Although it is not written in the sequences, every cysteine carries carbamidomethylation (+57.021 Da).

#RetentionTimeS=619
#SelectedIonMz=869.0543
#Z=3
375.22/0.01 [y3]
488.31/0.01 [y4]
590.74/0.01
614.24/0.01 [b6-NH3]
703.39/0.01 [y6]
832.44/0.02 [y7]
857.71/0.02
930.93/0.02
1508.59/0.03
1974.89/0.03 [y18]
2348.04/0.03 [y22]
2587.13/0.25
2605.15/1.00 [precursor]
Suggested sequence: QETSNADGQHESSTATEETNIIDK, probability 90%
Modified residues: none; Elemental formula: C103H165N31O48; Cleavages seen: 6 of 23; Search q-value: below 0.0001; Source protein: SAGA complex subunit NGG1 (NGG1, P32494); Location: 107-130; Taxon: Saccharomyces cerevisiae; Measured neutral mass: 2604.141 Da

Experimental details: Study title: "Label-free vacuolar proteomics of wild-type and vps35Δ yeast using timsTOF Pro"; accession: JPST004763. This one is from Saccharomyces cerevisiae. Experimental condition: strain: BY4741; material: isolated vacuoles; genotype: vps35 deletion; time: stationary phase. For digestion, trypsin was used. MS instrument: timsTOF Pro.